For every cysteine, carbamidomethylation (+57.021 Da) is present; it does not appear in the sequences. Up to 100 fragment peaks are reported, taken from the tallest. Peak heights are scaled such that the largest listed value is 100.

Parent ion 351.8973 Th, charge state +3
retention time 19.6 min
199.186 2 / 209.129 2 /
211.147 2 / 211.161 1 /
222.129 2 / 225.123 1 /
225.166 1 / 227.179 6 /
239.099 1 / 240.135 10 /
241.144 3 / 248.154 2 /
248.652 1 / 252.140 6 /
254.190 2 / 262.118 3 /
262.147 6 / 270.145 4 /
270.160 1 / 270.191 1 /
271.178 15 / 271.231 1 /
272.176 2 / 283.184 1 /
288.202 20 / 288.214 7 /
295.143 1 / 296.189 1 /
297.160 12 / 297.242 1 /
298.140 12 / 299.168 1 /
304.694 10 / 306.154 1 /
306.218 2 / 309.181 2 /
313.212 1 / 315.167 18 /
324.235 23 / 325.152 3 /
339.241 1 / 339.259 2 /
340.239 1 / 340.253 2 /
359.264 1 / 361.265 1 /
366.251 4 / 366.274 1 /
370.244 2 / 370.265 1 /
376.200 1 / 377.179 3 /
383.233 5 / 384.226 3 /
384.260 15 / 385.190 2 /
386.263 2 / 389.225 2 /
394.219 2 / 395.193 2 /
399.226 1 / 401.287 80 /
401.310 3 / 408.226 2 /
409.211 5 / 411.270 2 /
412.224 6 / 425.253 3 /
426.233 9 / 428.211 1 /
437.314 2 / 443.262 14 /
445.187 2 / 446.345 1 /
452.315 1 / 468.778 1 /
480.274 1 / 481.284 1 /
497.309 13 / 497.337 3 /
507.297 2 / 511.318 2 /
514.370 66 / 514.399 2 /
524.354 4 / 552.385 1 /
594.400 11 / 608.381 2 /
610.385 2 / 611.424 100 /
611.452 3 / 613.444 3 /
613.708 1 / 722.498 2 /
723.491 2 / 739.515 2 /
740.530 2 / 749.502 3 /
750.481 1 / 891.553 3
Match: NSLKPIILR (98%)
Monoisotopic mass: 1052.6706 Da
Explained intensity: 64%
Observed mass: 1052.670 Da
Marked peaks:
262.15,b5-NH3(2+)
270.19,y2-H2O
271.18,y2-NH3
288.20,y2
297.16,b3-H2O
298.14,b3-NH3
306.22,y5(2+)
315.17,b3
339.24,internal LKP
370.27,y6(2+)
384.26,y3-NH3
401.29,y3
425.25,b4-H2O
426.23,b4-NH3
437.31,internal PIIL
443.26,b4
497.34,y4-NH3
514.37,y4
594.40,y5-NH3
611.42,y5
722.50,y6-NH3
739.52,y6

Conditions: Proteolytic enzyme: trypsin. Instrument: timsTOF Pro.